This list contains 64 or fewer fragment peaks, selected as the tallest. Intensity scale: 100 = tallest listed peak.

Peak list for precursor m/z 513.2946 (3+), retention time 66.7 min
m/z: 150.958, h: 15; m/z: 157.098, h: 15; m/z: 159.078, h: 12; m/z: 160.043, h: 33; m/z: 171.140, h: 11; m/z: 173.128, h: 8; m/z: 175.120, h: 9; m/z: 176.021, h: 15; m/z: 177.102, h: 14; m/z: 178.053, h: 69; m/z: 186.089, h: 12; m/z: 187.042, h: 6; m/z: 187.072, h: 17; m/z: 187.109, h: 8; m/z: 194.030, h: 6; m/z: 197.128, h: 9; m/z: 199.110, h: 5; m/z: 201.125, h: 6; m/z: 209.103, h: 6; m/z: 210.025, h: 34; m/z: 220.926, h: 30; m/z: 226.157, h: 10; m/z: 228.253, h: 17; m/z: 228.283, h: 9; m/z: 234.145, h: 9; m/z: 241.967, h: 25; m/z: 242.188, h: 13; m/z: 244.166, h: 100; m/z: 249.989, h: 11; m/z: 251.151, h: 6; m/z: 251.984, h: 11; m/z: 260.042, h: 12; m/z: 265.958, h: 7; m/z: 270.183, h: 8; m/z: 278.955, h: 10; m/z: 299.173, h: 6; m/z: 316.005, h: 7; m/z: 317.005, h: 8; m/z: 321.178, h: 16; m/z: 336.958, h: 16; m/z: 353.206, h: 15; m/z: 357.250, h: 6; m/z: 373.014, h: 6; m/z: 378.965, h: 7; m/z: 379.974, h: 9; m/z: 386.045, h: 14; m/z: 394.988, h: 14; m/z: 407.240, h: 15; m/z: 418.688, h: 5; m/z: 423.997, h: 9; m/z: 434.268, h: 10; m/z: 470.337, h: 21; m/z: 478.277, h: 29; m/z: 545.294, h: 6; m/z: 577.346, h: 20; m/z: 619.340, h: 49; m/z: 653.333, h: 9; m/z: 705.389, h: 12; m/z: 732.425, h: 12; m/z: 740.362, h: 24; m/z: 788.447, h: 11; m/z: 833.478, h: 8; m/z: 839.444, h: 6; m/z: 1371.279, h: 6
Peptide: [+57.0215]-VLHAVQTIGQLSSK - leaning; VLH[+57.0215]AVQTIGQLSSK - doubtful
The fragments leave the site open.
Ions assigned, taking the likeliest candidate: 157.098 [b1], 234.145 [y2], 242.188 [a2], 270.183 [b2], 299.173 [AVQ internal], 321.178 [y3], 353.206 [b6++], 407.240 [b3], 434.268 [y4], 478.277 [b4], 545.294 [y5-NH3], 577.346 [b5], 619.340 [y6], 732.425 [y7], 788.447 [b7-H2O], 833.478 [y8]

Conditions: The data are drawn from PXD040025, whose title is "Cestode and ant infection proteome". organism=Temnothorax nylanderi. Digestion enzyme: trypsin. MS2 spectra: HCD, acquired on Q Exactive HF.